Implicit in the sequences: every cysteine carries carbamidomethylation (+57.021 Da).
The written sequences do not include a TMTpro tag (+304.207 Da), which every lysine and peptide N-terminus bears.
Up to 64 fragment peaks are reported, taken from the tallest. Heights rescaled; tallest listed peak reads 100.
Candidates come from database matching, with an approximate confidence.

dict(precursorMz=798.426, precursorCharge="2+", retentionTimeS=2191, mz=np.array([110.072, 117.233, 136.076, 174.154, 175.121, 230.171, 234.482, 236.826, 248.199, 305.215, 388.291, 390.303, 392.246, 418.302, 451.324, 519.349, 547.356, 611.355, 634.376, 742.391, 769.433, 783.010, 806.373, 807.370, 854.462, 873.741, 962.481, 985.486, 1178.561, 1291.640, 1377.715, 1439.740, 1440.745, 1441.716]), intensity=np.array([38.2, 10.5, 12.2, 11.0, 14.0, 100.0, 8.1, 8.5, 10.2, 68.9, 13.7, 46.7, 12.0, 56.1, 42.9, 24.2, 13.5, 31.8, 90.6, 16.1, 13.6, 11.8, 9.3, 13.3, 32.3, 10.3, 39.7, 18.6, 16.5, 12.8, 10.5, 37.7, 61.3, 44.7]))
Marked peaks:
451.324	y(1) +K
611.355	y(2) +C
742.391	y(3) +M
962.481	y(5) +YG
1178.561	y(7) +TD
418.302	b(1) +L
519.349	b(2) +T
634.376	b(3) +D
854.462	b(5) +YG
390.303	a(1)
136.076	immonium Y
305.215	cleaved tag
Best hit: LTDYGMCK
Assignment confidence: firm, 99%
Alternative assignments: none close
Modified residues: only the fixed ones
Chemical formula: C57[13C]14H116N12[15N]4O20S2
Monoisotopic mass: 1594.8344 Da
Intensity explained: 50%
Cleavages seen: 6 of 7
Residues the ladder does not order: Y4-G5

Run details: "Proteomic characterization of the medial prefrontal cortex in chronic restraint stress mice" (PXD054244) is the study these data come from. Organism: Mus musculus. Digested with trypsin. For these measurements the instrument was Orbitrap Fusion Lumos.